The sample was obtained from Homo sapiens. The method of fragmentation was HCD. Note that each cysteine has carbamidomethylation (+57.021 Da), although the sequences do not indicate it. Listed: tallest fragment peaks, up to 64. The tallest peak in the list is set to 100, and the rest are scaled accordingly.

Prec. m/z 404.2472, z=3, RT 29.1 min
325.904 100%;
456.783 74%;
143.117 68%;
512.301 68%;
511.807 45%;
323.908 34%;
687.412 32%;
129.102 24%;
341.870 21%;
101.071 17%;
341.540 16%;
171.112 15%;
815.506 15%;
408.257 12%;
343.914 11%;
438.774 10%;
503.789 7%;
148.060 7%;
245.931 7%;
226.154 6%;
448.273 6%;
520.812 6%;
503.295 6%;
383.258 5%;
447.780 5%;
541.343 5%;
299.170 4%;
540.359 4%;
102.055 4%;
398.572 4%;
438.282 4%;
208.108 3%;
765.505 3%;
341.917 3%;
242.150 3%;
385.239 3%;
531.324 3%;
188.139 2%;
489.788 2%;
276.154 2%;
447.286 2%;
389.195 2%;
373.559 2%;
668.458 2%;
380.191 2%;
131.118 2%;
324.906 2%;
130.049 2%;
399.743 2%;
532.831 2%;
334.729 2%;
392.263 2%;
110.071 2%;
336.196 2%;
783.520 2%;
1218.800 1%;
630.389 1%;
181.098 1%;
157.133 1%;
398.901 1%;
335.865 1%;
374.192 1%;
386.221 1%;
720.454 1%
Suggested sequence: GLQPKGVRVKE, 0.99
Modifications: none; Monoisotopic mass: 1209.7194 Da; Mass error: +0.3 ppm; Matched intensity: 57%; Residues whose order the peaks leave open: R8-V9
Ion assignments: 148.060 -> y1; 276.154 -> y2; 531.324 -> y4; 630.389 -> y5; 687.412 -> y6; 815.506 -> y7; 408.257 -> y7²⁺; 456.783 -> y8²⁺; 520.812 -> y9²⁺; 385.239 -> y10³⁺; 171.112 -> b2; 299.170 -> b3; 130.049 -> y1-H2O; 399.743 -> y7-NH3²⁺; 447.780 -> y8-H2O²⁺; 448.273 -> y8-NH3²⁺; 511.807 -> y9-H2O²⁺; 512.301 -> y9-NH3²⁺; 143.117 -> a2; 398.572 -> prec-NH3³⁺; 226.154 -> PK internal; 242.150 -> LQ internal; 101.071 -> Imm-Q; 102.055 -> Imm-E